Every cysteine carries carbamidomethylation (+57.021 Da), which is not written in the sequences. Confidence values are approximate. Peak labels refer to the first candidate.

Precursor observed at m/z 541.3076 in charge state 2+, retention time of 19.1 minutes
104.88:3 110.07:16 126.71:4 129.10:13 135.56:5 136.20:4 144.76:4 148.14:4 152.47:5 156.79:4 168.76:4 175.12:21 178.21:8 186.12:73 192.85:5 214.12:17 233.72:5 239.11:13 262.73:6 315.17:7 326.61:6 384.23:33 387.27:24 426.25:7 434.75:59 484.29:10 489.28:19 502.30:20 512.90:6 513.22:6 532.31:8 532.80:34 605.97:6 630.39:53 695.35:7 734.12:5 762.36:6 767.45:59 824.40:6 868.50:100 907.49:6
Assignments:
mz,ion
175.12,y1 +R
387.27,y3 +VI
502.30,y4 +D
630.39,y5 +K
767.45,y6 +H
384.23,y6++
868.50,y7 +T
434.75,y7++
484.29,y8++ +V
214.12,b2 +NV
315.17,b3 +T
695.35,b6 +HKD
907.49,b8 +VI
186.12,a2
532.31,precursor-H2O++
532.80,precursor-NH3++
239.11,internal TH
110.07,Imm-H
First choice: NVTHKDVIR
Conf.: secure
Modified residues: none
Formula: C46H80N16O14
Monoisotopic mass: 1080.6040 Da
Explained intensity: 80%
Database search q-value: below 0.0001
Organism: Flavobacterium johnsoniae
Measured neutral mass: 1080.601 Da
Residues the ladder does not order: V7-I8

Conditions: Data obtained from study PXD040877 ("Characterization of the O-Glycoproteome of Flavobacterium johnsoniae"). Taxonomy: Flavobacterium johnsoniae UW101. The study characterises the O-glycoproteome of the gliding Bacteroidota bacterium Flavobacterium johnsoniae, identifying glycosylation sites and the major glycan structure. Cells were fractionated into membrane (cell envelope), soluble and culture fluid fractions. Each fraction was separated by SDS-PAGE into 12 bands and analysed. Conditions of this sample: strain: UW101; extract: SDS-PAGE gel bands, trypsin digest. The peptides result from digestion with trypsin. Note that the instrument was Orbitrap Fusion Lumos.